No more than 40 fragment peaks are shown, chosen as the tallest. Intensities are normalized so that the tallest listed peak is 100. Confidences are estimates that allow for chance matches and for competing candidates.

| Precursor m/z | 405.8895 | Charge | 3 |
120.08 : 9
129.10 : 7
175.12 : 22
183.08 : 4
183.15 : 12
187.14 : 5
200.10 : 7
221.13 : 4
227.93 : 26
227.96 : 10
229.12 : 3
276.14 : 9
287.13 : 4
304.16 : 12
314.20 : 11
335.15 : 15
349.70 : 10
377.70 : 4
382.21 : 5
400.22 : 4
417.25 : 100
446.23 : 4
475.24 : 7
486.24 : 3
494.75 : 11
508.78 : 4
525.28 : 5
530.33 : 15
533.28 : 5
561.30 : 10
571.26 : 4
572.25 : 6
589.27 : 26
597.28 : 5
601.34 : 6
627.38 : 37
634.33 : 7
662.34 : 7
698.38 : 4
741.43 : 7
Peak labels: [(175.12, "y1"), (304.16, "y2"), (417.25, "y3"), (530.33, "y4"), (627.38, "y5"), (314.20, "y5^2"), (741.43, "y6"), (508.78, "y8^2"), (382.21, "y9^3"), (200.10, "b2"), (475.24, "b4"), (589.27, "b5"), (287.13, "y2-NH3"), (400.22, "y3-NH3"), (183.08, "b2-NH3"), (229.12, "b4-H2O^2"), (525.28, "b5-CH4SO"), (571.26, "b5-H2O"), (572.25, "b5-NH3"), (335.15, "b6-NH3^2"), (276.14, "int(M[Oxidation]K)")]
Proposed peptides: {"AQM[Oxidation]KNPILER": "99%"}
Modified residues: oxidation on M3; Molecular formula: C51H90N16O16S; Calculated mass: 1214.6441 Da; Bond coverage: 8 of 9

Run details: The study's record names Mus musculus and Heterocephalus glaber. Experimental condition: extract: in-gel tryptic digest. Protease used: trypsin. Fragment spectra were generated by HCD and measured on Orbitrap Exploris 480.